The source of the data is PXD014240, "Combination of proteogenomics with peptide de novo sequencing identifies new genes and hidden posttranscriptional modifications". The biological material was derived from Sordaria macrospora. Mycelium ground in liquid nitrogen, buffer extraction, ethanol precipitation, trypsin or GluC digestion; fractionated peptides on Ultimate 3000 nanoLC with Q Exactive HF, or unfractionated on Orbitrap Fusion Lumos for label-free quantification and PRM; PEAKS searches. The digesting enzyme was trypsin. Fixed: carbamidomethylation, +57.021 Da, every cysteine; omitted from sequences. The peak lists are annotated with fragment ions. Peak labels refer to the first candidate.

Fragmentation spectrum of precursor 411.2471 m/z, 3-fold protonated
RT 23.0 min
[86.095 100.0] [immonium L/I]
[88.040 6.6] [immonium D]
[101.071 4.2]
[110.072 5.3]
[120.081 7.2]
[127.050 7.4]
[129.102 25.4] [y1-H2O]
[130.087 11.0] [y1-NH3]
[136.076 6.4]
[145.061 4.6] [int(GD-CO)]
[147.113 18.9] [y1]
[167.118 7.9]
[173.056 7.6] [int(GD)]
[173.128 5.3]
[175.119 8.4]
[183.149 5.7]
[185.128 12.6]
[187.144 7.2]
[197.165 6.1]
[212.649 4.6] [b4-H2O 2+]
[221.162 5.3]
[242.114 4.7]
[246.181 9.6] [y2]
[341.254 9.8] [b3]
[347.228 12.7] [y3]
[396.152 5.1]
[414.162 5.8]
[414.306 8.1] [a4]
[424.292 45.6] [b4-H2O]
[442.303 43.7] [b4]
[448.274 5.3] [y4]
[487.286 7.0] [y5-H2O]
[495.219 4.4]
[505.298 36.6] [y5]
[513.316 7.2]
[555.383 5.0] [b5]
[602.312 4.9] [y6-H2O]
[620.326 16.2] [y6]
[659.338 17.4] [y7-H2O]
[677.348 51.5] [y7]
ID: KIVTLGDGTTVK
Chance of being right: 0.99
Close rivals: none
Molecular formula: C54H98N14O18 | Theoretical neutral mass: 1230.7184 Da | Bonds covered: 9 of 11 | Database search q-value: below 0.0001 | Species: Sordaria macrospora | Measured neutral mass: 1230.719 Da